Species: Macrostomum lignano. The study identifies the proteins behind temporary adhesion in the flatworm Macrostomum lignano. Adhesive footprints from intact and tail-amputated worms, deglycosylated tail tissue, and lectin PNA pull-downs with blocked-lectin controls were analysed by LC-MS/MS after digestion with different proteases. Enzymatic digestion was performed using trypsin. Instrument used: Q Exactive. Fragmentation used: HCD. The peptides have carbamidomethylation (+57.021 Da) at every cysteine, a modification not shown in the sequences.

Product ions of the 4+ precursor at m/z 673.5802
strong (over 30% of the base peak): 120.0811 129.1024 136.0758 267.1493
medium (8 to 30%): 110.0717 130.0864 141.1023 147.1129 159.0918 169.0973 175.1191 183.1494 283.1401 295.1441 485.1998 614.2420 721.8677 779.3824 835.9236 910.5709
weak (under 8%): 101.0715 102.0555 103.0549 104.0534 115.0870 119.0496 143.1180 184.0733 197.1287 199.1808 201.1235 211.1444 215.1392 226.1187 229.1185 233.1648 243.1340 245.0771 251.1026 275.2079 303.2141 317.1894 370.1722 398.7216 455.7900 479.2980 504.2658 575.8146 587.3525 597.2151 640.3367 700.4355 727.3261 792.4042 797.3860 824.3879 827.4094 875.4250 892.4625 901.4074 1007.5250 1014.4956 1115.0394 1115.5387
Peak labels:
- y1, 147.11
- y2, 275.21
- y4, 479.30
- y10^2, 575.81
- y11^2, 640.34
- y12^2, 721.87
- y13^2, 779.38
- y14^2, 835.92
- y15^2, 892.46
- y17^2, 1014.50
- y19^2, 1115.04
- b2, 295.14
- y1-H2O, 129.10
- y1-NH3, 130.09
- y14-NH3^2, 827.41
- a2, 267.15
- int(PA-CO), 141.10
- int(PA), 169.10
- int(TL-H2O), 197.13
- int(ID-CO), 201.12
- int(TL), 215.14
- int(ID), 229.12
- int(EI), 243.13
- int(DE), 245.08
- int(PAN), 283.14
- int(PANS), 370.17
- int(PANSD), 485.20
- int(PANSDE), 614.24
- Imm-E, 102.06
- Imm-F, 120.08
- Imm-Y, 136.08
- y19^2 isotope, 1115.54
Leading candidate: FFPANSDEIIDYEGDRTLEGFKK (0.99)
Modifications: none
Chemical formula: C122H179N29O40
Mass error: +2.0 ppm
Intensity explained: 74%
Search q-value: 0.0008